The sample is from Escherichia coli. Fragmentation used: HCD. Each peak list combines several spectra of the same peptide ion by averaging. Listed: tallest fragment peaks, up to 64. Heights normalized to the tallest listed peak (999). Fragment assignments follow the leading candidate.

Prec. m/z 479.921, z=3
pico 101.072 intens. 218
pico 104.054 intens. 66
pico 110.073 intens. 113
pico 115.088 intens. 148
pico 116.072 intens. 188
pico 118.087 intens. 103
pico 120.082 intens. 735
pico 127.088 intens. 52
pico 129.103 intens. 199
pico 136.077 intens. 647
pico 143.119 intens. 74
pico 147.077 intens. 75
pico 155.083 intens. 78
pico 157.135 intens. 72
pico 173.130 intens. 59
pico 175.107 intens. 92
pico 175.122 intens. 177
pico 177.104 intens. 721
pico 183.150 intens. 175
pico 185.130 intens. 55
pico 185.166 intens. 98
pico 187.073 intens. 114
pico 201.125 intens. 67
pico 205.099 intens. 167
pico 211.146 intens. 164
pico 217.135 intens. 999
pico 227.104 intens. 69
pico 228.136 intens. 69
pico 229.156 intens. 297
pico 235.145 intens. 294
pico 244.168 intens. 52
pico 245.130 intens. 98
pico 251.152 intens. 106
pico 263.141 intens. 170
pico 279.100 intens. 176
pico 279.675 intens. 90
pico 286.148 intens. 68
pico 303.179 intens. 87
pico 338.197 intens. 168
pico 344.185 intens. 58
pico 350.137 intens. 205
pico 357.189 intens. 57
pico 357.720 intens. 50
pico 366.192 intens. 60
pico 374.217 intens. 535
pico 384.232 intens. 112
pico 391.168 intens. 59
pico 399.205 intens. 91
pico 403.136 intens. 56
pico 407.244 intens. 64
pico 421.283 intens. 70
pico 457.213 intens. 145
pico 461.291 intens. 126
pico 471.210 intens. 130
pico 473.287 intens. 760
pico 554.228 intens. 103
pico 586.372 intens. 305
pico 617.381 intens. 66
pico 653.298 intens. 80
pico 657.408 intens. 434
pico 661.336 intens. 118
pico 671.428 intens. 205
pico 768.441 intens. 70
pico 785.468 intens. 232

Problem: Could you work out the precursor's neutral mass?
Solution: First m/z − 1.00728, then × 3: 1436.741 Da.

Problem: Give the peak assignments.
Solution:
Q immonium	101.072
F immonium	120.082
Y immonium	136.077
internal AL-CO	157.135
y1	175.122
a2	177.104
internal AL	185.130
internal DA	187.073
b2	205.099
internal VQ	228.136
internal YD	279.100
y2	303.179
internal YDA	350.137
y3-NH3	357.189
y3	374.217
y4	473.287
b5	554.228
y5	586.372
b6	653.298
y6	657.408
y7-NH3	768.441
y7	785.468

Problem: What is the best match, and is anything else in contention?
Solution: GFYDAVQALVAQR
ID confidence: 99%
Runners-up: none close

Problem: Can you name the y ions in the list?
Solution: y1, y2, y3, y4, y5, y6 and y7.

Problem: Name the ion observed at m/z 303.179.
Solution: At m/z 303.179: y2, corresponding to the last 2 residues (QR), charge 1+.

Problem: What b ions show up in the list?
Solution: b2, b5 and b6.